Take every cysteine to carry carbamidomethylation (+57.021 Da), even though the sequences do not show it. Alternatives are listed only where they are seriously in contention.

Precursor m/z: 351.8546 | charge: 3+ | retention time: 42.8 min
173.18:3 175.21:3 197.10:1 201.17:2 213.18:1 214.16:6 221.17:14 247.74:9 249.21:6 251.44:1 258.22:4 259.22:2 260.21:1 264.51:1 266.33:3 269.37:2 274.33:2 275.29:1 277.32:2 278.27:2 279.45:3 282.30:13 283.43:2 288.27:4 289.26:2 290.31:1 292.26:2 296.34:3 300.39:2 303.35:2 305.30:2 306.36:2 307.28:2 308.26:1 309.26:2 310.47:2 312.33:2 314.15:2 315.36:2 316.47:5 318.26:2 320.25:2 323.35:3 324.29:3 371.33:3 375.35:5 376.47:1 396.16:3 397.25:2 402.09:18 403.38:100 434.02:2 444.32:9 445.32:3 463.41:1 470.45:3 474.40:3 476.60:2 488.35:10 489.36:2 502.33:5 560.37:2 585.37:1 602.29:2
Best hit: TFPVDYRR
Probability correct: 90%
Modifications: none
Molecular formula: C48H72N14O13
Precursor mass error: +1.6 ppm
Intensity explained: 43%
Bonds covered: 4 of 7
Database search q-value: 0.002
Order taken from the database: T1-F2, P3-V4, Y6-R7
Fragment assignments: {"y6 2+": 403.38, "a2": 221.17, "y3 2+": 247.74, "b2": 249.21, "y1": 175.21, "y4 2+": 305.30}

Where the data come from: Biological source: Drosophila melanogaster. Sample details: material: whole larvae; genotype: act-Gal4, Gal80ts > UAS-Ihog-RFP; treatment: RFP-Trap pull-down of Ihog-RFP; time: 18 h transgene expression; extract: RFP-Trap immunoprecipitate. Digested with trypsin. Fragmentation was carried out by CID, with LTQ Orbitrap Velos as the instrument. Low-resolution MS/MS; allow 0.5 m/z on fragment masses.